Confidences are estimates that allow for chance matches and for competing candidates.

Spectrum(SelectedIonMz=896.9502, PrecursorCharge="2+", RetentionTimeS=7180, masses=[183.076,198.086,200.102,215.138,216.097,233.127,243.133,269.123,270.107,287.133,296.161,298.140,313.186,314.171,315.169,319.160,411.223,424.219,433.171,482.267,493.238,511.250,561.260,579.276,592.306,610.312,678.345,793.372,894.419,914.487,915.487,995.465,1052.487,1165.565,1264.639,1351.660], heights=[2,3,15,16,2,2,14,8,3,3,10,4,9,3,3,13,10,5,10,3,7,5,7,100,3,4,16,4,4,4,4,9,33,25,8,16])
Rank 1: ELAQSVLGTTDVPYGDK [confident, 99%]
Mods: none; Precursor error: -1.8 ppm; Intensity explained: 88%; Protein: Lysine--tRNA ligase (lysS, Q9HXU0); Taxon: Pseudomonas aeruginosa
Peak annotations: 319.16 = y3, 579.28 = y5, 678.35 = y6, 793.37 = y7, 894.42 = y8, 995.47 = y9, 1052.49 = y10, 1165.57 = y11, 1264.64 = y12, 1351.66 = y13, 243.13 = b2, 314.17 = b3, 561.26 = y5-H2O, 296.16 = b3-H2O, 424.22 = b4-H2O, 511.25 = b5-H2O, 610.31 = b6-H2O, 215.14 = a2, 198.09 = internal QS-H2O, 200.10 = internal AQ, 216.10 = internal QS, 269.12 = internal AQS-H2O, 287.13 = internal AQS, 313.19 = internal LAQ, 433.17 = internal PYGD

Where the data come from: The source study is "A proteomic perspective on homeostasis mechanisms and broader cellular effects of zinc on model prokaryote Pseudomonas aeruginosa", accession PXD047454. Taxonomy: Pseudomonas aeruginosa PAO1. Conditions of this sample: material: cells; medium: M9 minimal medium; time: 16 h (mid-log phase). Peptides were generated by digestion with trypsin. Instrument | Q Exactive.